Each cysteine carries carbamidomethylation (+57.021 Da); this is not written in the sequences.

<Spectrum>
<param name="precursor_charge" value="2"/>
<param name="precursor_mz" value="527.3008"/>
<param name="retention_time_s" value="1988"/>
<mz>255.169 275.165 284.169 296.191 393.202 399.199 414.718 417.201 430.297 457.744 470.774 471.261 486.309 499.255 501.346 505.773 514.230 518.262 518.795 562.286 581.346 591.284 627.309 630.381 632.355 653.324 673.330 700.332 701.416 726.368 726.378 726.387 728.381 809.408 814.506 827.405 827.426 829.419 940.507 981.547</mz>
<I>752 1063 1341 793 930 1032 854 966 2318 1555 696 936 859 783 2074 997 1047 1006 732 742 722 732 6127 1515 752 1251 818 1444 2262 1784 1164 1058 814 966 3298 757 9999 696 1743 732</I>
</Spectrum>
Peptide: LLTVLDDHK (confident)
Monoisotopic mass: 1052.5866 Da | Precursor mass error: +0.4 ppm | Explained intensity: 39% | Bonds covered: 7 of 8 | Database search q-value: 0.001 | Organism: Candidatus Lokiarchaeum | Measured neutral mass: 1052.587 Da
Ion assignments:
mz,ion
284.169,y2+
399.199,y3+
514.230,y4+
627.309,y5+
726.378,y6+
809.408,y7-H2O+
827.426,y7+
940.507,y8+

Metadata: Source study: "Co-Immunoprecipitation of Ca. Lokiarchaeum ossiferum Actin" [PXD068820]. The specimen is from Candidatus Lokiarchaeum ossiferum. Recorded for this sample: material: formaldehyde-crosslinked cell lysate; treatment: anti-Lokiactin antibody pull-down; extract: immunoprecipitation, on-bead digest. Enzymatic digestion was performed using trypsin. Instrument for these spectra: timsTOF HT.